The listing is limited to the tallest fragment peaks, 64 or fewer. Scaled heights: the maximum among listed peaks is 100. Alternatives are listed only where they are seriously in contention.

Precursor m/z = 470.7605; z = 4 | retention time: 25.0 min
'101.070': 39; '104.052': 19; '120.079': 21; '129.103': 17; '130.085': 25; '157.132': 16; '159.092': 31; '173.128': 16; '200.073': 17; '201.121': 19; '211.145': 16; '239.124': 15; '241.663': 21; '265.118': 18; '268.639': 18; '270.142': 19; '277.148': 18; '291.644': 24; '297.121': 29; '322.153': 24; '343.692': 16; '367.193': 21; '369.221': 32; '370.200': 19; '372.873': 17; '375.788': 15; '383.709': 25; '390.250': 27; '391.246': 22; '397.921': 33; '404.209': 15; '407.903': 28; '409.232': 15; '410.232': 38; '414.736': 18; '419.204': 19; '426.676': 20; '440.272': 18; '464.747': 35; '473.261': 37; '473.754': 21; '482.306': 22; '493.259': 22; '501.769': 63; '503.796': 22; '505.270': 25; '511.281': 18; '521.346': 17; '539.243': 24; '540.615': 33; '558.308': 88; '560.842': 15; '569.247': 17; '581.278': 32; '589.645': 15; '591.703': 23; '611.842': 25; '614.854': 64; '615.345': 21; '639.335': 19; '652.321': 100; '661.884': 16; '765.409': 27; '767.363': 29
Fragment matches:
ion	m/z
y8^2	501.77
y9^2 +L	558.31
y10^2 +L	614.85
y14^3	589.65
b5	652.32
b6 +L	765.41
y8-NH3^2	493.26
imm. Q	101.07
Best hit: ILC(cam)HQLLVQVC(cam)DLLR
Chance of being right: 0.80
Observed mass: 1879.013 Da

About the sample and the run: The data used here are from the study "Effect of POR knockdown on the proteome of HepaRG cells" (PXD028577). This one is from Homo sapiens. Experimental condition: strain: HepaRG; material: differentiated HepaRG cells. Peptides were generated by digestion with trypsin. Run on 6550 iFunnel Q-TOF LC/MS.